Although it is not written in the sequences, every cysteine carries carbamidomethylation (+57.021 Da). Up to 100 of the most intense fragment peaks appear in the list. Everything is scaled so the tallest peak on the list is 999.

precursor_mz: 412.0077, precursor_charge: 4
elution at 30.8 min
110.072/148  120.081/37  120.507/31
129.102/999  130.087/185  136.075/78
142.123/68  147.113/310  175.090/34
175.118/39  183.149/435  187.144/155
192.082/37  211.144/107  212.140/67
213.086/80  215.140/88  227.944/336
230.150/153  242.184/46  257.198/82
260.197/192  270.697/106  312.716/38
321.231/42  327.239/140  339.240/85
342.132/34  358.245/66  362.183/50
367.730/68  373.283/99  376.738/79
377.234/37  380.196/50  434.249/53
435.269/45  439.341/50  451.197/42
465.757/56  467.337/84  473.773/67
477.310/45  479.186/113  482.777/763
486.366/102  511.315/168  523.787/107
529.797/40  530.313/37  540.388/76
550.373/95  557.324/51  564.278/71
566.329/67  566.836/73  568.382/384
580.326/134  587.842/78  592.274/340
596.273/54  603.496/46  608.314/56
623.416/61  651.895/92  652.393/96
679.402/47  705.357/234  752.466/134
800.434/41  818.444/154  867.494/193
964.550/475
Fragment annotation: Imm-H = 110.072; y1-18 = 129.102; y1-17 = 130.087; y1 = 147.113; int(PI-28) = 183.149; y3^2 = 187.144; int(PI) = 211.144; int(TK-18) = 212.140; int(PD) = 213.086; b2 = 215.140; int(TK) = 230.150; y2-18 = 242.184; int(KK) = 257.198; y2 = 260.197; int(KPI) = 339.240; int(PDE) = 342.132; int(TKK) = 358.245; int(EHL-18) = 362.183; y6-18^2 = 367.730; y3 = 373.283; y6^2 = 376.738; int(EHL) = 380.196; y7^2 = 434.249; int(KKPI) = 467.337; y8-18^2 = 473.773; int(PDEH) = 479.186; y8^2 = 482.777; y4 = 486.366; y13^3 = 511.315; y9-18^2 = 530.313; a5 = 540.388; b5-18 = 550.373; b5 = 568.382; b10^2 = 580.326; y10^2 = 587.842; int(PDEHL) = 592.274; y5 = 623.416; y11^2 = 651.895; y11^2 13C = 652.393; int(PDEHLI) = 705.357; y6 = 752.466; y7 = 867.494; y8 = 964.550
Top candidate: ITKKPIPDEHLILK
Assignment confidence: almost certain
Could also be: none close
Formula: C77H133N19O20 | Theoretical neutral mass: 1643.9974 Da | Precursor mass error: +2.6 ppm | Cleavages seen: 13 of 13 | Observed mass: 1644.002 Da

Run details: Species listed for the study: Mus musculus and Heterocephalus glaber. Protease for the digest: trypsin. Instrument: Orbitrap Exploris 480, HCD.